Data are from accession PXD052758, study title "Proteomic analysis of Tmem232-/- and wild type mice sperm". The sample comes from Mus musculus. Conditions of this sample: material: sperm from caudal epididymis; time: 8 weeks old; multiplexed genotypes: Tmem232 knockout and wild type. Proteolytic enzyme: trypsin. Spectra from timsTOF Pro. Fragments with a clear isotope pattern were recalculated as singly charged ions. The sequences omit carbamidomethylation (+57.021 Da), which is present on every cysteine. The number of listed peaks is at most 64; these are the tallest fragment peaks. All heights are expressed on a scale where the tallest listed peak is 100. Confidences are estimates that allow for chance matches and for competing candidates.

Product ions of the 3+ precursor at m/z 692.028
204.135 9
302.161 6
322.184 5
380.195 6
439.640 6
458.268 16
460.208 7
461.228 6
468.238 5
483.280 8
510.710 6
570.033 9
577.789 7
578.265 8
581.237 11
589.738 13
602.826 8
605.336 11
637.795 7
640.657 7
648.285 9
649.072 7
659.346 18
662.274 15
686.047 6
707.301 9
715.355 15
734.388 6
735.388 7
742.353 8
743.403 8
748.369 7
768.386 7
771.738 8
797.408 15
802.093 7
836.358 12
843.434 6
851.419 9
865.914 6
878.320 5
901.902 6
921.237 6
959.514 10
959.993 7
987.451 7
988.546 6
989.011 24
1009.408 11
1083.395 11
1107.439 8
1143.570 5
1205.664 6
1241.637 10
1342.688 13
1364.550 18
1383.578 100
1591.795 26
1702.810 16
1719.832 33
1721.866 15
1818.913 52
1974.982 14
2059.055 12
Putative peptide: VGVVQYSHKNEVEFPVSR
P(correct): 99%
Modifications: none | Backbone bonds with an ion: 9 of 17 | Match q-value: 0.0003 | Taxon: Mus musculus
Ions assigned:
204.135 9 none
302.161 6 none
322.184 5 none
380.195 6 none
439.640 6 none
458.268 16 y4
460.208 7 none
461.228 6 none
468.238 5 none
483.280 8 none
510.710 6 none
570.033 9 none
577.789 7 none
578.265 8 none
581.237 11 none
589.738 13 none
602.826 8 y10(2+)
605.336 11 y5
637.795 7 none
640.657 7 none
648.285 9 none
649.072 7 none
659.346 18 none
662.274 15 none
686.047 6 none
707.301 9 none
715.355 15 none
734.388 6 y6
735.388 7 none
742.353 8 none
743.403 8 none
748.369 7 none
768.386 7 none
771.738 8 none
797.408 15 none
802.093 7 none
836.358 12 none
843.434 6 none
851.419 9 y14-H2O(2+)
865.914 6 none
878.320 5 none
901.902 6 none
921.237 6 none
959.514 10 none
959.993 7 none
987.451 7 none
988.546 6 none
989.011 24 none
1009.408 11 none
1083.395 11 none
1107.439 8 none
1143.570 5 none
1205.664 6 none
1241.637 10 b11
1342.688 13 none
1364.550 18 none
1383.578 100 none
1591.795 26 y13
1702.810 16 y14-NH3
1719.832 33 y14
1721.866 15 none
1818.913 52 y15
1974.982 14 y17
2059.055 12 none